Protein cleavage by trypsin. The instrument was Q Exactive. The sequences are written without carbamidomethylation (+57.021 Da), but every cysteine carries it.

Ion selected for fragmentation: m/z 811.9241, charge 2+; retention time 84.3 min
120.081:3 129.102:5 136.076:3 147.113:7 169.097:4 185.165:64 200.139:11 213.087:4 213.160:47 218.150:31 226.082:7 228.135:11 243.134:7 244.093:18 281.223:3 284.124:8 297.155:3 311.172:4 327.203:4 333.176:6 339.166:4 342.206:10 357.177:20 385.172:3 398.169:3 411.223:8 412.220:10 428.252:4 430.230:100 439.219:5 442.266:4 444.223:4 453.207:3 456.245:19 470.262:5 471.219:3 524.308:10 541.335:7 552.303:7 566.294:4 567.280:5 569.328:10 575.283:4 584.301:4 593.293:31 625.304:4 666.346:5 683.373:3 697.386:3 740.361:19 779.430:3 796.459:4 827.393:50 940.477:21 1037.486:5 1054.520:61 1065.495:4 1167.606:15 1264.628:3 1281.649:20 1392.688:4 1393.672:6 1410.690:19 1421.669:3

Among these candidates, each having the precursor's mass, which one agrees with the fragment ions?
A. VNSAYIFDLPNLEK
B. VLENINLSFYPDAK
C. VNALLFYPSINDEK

Answer: B
b and y ion matches: 1 for A, 19 for B and 1 for C.

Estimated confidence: 0.99
Ion assignments: 430.230 (y4); 185.165 (a2); 1054.520 (y9); 827.393 (y7); 213.160 (b2); 593.293 (y5); 218.150 (y2); 940.477 (y8); 1281.649 (y11); 357.177 (int. LEN); 1410.690 (y12); 740.361 (y6); 456.245 (b4); 244.093 (int. EN); 1167.606 (y10); 228.135 (int. NI); 200.139 (y2-H2O); 569.328 (b5); 342.206 (b3); 412.220 (y4-H2O); 284.124 (int. PDA); 243.134 (int. LE); 226.082 (int. EN-H2O); 552.303 (b5-NH3); 541.335 (a5); 147.113 (y1); 333.176 (y3); 1393.672 (y12-NH3); 470.262 (int. LENI); 129.102 (y1-H2O); 439.219 (b4-NH3); 666.346 (b6-NH3); 1037.486 (y9-NH3); 584.301 (y10²⁺); 796.459 (b7); 1392.688 (y12-H2O); 339.166 (int. LEN-H2O); 575.283 (y5-H2O); 213.087 (int. PD); 428.252 (a4); 779.430 (b7-NH3); 120.081 (immonium F); 683.373 (b6); 398.169 (int. SFY); 136.076 (immonium Y); 471.219 (int. ENIN); 1264.628 (y11-NH3)